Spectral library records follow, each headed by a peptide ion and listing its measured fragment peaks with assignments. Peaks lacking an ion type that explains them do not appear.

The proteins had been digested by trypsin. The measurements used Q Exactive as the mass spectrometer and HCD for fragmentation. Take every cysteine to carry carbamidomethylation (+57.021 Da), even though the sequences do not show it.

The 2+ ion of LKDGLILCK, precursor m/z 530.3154
> 129.103/100 y1-H2O
> 130.087/4 y1-NH3
> 133.043/5 C(cam) immonium
> 147.113/7 y1
> 274.122/5 int LC
> 286.139/13 int DGL
> 289.135/5 y2-H2O
> 307.144/26 y2
> 357.215/4 b3
> 397.283/3 int GLIL
> 399.223/10 int DGLI
> 420.230/19 y3
> 465.262/4 y8-NH3++
> 473.776/15 y8++
> 533.313/9 y4
> 640.406/5 b6
> 703.415/13 y6
> 800.434/4 y7-H2O
> 818.445/37 y7
> 946.538/4 y8
Assignment confidence: high

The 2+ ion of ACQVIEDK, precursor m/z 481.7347
> 101.072/52 Q immonium
> 102.055/10 E immonium
> 129.102/50 y1-H2O
> 130.087/38 y1-NH3
> 133.043/15 C(cam) immonium
> 147.113/66 y1
> 185.166/8 int VI-CO
> 200.140/22 int QV-CO
> 204.080/53 a2
> 213.161/10 int VI
> 228.135/29 int QV
> 232.075/83 b2
> 243.135/15 int IE
> 244.130/9 y2-H2O
> 262.140/100 y2
> 289.098/25 int CQ
> 341.221/8 int QVI
> 358.163/13 int IED
> 360.135/22 b3
> 373.170/57 y3-H2O
> 388.166/15 int CQV
> 391.182/64 y3
> 437.702/16 y7-NH3++
> 446.218/11 y7++
> 459.205/12 b4
> 501.252/9 int CQVI
> 504.266/81 y4
> 603.338/77 y5
> 713.381/29 y6-H2O
> 714.368/78 y6-NH3
> 731.396/70 y6
> 891.424/8 y7
Assignment confidence: high